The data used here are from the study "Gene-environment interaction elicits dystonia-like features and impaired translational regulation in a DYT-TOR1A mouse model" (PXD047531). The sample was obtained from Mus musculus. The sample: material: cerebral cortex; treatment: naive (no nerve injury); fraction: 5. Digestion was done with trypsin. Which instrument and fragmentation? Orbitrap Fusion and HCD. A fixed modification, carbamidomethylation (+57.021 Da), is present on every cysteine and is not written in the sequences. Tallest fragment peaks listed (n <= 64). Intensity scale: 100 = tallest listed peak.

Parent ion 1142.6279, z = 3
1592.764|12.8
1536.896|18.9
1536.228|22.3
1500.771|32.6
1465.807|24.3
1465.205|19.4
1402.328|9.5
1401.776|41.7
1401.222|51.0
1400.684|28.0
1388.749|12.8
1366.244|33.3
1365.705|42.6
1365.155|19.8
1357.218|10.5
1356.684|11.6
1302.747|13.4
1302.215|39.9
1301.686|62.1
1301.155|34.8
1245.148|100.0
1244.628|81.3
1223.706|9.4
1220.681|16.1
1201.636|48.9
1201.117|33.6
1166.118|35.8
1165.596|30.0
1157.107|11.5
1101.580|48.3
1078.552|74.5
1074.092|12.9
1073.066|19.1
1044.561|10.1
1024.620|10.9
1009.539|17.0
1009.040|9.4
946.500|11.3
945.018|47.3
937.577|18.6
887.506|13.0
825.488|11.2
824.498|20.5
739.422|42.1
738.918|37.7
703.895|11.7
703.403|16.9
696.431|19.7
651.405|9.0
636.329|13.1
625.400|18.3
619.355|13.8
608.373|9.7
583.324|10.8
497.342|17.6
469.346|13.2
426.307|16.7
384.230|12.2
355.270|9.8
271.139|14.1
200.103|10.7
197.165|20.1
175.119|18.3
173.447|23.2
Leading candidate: KILAAQAQLSAQ(deam)GGAQPSVEAPAPPRPTATQLTR, probability 0.80; else KILAAQAQLSAQGGAQPSVEAPAPPRPTATQLTR isolated at M+1, probability 0.20
A deamidated peptide is hard to tell from a heavier isotope of the unmodified one.
Protein match: Mitochondrial glutamate carrier 1 (Slc25a22, Q9D6M3)
Protein's organism: Mus musculus
Assignments, assuming the first: 1245.148 is y25²⁺, 1301.686 is y26²⁺, 1401.222 is y28²⁺, 1201.636 is y24²⁺, 1101.580 is y22²⁺, 945.018 is y18²⁺, 1365.705 is y27²⁺, 739.422 is y14²⁺ iso1, 738.918 is y14²⁺, 1166.118 is y23²⁺, 1500.771 is y30²⁺, 824.498 is b8, 696.431 is b7, 1073.066 is y21²⁺, 937.577 is b9, 175.119 is y1, 625.400 is b6, 497.342 is b5, 1009.539 is y19²⁺ iso1, 703.403 is y13²⁺, 426.307 is b4, 1220.681 is y11-NH3, 271.139 is int AAQ, 619.355 is y11²⁺, 469.346 is a5, 887.506 is y8, 1388.749 is y13-NH3, 1356.684 is y27-H2O²⁺, 1157.107 is y23-H2O²⁺, 1024.620 is b10, 200.103 is int AQ, 1357.218 is y27-NH3²⁺, 1044.561 is y20²⁺, 355.270 is b3, 608.373 is b6-NH3, 1009.040 is y19²⁺